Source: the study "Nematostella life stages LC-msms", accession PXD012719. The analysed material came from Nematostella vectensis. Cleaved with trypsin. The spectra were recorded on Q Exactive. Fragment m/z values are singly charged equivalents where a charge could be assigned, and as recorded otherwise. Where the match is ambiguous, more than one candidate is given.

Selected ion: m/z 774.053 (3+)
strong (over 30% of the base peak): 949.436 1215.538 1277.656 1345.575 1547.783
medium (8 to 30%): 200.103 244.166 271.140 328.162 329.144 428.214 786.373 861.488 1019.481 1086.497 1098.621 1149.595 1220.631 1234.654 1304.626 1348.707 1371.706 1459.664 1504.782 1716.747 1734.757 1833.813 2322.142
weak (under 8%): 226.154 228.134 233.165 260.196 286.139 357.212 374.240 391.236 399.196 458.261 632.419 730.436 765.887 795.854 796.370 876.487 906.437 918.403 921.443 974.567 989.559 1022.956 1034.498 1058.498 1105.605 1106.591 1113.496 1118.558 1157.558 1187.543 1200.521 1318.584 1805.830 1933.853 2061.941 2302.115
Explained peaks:
260.196 → y2 +LK
374.240 → y3 +N
244.166 → y4²⁺ +I
861.488 → y8
974.567 → y9 +I
1105.605 → y10 +M
1234.654 → y11 +E
1371.706 → y12 +H
786.373 → b7
949.436 → b8 +Y
1086.497 → b9 +H
1215.538 → b10 +E
1459.664 → b12 +MI
795.854 → b13²⁺ +M
1734.757 → b15 +SG
1833.813 → b16 +V
357.212 → y3-NH3
1716.747 → b15-H2O
921.443 → a8
1058.498 → a9
1187.543 → a10
1805.830 → a16
Interpretation: TREGNDLYHEMIMSGVINLK
ID confidence: 99%
Molecular formula: C99H162N28O32S2; Theoretical neutral mass: 2319.1351 Da; Explained intensity: 36%; Source protein: ATP synthase subunit beta (NEMVEDRAFT_v1g230667, A7SPP0); Residues: 128-147; Precursor neutral mass: 2319.137 Da